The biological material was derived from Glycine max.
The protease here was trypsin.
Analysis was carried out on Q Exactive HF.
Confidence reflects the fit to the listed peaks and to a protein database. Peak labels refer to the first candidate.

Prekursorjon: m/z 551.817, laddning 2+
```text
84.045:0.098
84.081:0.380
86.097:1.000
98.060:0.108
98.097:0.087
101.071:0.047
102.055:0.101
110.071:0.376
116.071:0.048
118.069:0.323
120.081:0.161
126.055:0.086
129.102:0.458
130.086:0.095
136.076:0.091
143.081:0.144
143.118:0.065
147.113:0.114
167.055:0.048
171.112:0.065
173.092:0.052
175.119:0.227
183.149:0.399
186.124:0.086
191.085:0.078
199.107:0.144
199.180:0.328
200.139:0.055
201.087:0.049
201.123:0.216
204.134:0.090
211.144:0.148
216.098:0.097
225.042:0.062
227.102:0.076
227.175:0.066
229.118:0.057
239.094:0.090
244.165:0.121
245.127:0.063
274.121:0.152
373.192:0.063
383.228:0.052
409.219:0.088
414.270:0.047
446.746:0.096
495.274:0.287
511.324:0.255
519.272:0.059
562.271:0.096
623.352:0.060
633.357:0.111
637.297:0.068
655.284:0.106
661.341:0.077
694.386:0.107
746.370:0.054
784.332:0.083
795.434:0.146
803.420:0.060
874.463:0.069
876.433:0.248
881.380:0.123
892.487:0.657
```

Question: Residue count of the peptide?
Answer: A total of 10 residues.

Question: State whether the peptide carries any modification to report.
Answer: Nope.

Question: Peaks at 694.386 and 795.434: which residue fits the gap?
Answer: The gap comes to 101.048. The residue that fits is threonine (T), residue mass 101.048.

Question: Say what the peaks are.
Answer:
  86.097 imm. L/I
  136.076 imm. Y
  175.119 y1
  183.149 a2
  211.144 b2
  446.746 y8++
  495.274 y9++
  623.352 y5
  694.386 y6
  795.434 y7
  892.487 y8

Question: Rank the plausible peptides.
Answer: {"LPPTAYTALR": "firm, 99%"}

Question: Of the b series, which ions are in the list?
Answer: b2.

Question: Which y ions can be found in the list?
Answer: y1, y5, y6, y7, y8 and y9.